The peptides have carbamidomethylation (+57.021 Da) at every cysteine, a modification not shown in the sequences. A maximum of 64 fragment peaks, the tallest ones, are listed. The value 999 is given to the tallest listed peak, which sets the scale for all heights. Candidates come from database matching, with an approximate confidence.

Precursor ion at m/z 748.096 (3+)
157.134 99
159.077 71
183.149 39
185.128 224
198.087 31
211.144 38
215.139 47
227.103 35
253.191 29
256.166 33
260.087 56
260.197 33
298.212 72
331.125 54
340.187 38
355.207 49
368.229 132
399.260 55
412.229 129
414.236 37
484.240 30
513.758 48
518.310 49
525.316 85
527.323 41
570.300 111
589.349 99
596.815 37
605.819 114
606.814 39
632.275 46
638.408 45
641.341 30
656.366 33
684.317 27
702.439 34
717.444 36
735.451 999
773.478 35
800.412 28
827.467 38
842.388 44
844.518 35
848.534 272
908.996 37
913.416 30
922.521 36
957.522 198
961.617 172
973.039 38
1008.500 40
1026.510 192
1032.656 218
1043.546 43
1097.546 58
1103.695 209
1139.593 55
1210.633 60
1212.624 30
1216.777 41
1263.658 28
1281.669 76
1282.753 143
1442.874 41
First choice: LALTGAESGPELAALLPLIGHAK
Reliability: 99%
Elemental formula: C102H172N26O30; Theoretical neutral mass: 2241.2733 Da; Bonds covered: 15 of 22; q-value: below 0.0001; Neutral mass: 2241.266 Da
Fragment annotation:
157.134 99 a2
159.077 71 int(TG)
183.149 39 int(LP-CO)
185.128 224 b2
198.087 31 ?
211.144 38 int(LP)
215.139 47 int(LT)
227.103 35 int(PE)
253.191 29 ?
256.166 33 int(LAA)
260.087 56 ?
260.197 33 ?
298.212 72 b3
331.125 54 ?
340.187 38 int(PEL)
355.207 49 y3
368.229 132 y7^2
399.260 55 b4
412.229 129 y4
414.236 37 ?
484.240 30 ?
513.758 48 ?
518.310 49 int(PLIGH)
525.316 85 y5
527.323 41 b6
570.300 111 ?
589.349 99 int(PLIGHA)
596.815 37 ?
605.819 114 ?
606.814 39 ?
632.275 46 ?
638.408 45 ?
641.341 30 ?
656.366 33 b7
684.317 27 ?
702.439 34 ?
717.444 36 ?
735.451 999 y7
773.478 35 ?
800.412 28 b9
827.467 38 ?
842.388 44 ?
844.518 35 ?
848.534 272 y8
908.996 37 ?
913.416 30 ?
922.521 36 y19^2
957.522 198 ?
961.617 172 y9
973.039 38 y20^2
1008.500 40 b11-H2O
1026.510 192 b11
1032.656 218 y10
1043.546 43 ?
1097.546 58 ?
1103.695 209 y11
1139.593 55 b12
1210.633 60 b13
1212.624 30 ?
1216.777 41 y12
1263.658 28 b14-H2O
1281.669 76 b14
1282.753 143 ?
1442.874 41 y14

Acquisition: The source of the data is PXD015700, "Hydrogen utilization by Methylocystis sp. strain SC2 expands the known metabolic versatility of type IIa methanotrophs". Organism: Methylocystis hydrogenophila. Sample conditions: strain: SC2; material: cells. Proteins were digested with trypsin. Instrument for these spectra: Q Exactive.